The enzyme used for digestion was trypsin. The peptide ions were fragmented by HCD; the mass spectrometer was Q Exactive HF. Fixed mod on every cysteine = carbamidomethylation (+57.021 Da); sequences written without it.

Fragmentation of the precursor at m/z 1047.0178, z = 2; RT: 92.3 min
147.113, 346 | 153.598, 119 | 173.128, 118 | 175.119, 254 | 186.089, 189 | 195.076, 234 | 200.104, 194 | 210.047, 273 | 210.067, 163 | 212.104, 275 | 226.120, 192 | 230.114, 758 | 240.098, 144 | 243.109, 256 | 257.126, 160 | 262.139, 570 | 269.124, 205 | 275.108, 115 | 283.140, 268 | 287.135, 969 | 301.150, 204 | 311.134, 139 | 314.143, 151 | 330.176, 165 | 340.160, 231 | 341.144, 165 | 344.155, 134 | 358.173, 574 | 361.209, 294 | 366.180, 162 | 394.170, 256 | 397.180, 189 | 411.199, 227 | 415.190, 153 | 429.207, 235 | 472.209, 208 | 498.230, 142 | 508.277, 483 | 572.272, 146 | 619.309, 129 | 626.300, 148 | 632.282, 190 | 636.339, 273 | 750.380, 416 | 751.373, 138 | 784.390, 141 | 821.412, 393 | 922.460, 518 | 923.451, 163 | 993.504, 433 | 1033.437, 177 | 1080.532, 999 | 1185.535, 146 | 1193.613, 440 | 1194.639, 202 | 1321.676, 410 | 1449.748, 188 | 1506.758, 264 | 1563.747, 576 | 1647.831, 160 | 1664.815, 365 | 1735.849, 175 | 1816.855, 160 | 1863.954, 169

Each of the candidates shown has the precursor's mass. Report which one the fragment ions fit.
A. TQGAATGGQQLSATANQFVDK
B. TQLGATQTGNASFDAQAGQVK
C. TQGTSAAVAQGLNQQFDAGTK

A.

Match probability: 99%
Assigned peaks:
1080.53: y10
287.14: b3
230.11: b2
1563.75: y15
358.17: b4
262.14: y2
922.46: y8
508.28: y4
1193.61: y11
993.50: y9
750.38: y6
1321.68: y12
821.41: y7
1664.82: y16
147.11: y1
361.21: y3
212.10: b2-H2O
636.34: y5
1506.76: y14
243.11: internal NQ
429.21: b5
340.16: b4-H2O
411.20: b5-H2O
269.12: b3-H2O
301.15: internal GAAT
200.10: internal GAA
186.09: internal QG
1449.75: y13
1735.85: y17
1863.95: y19
341.14: b4-NH3
330.18: a4
923.45: y19-H2O²⁺
257.13: internal QQ
314.14: internal GQQ
626.30: b8-H2O
344.16: internal TGGQ
619.31: y5-NH3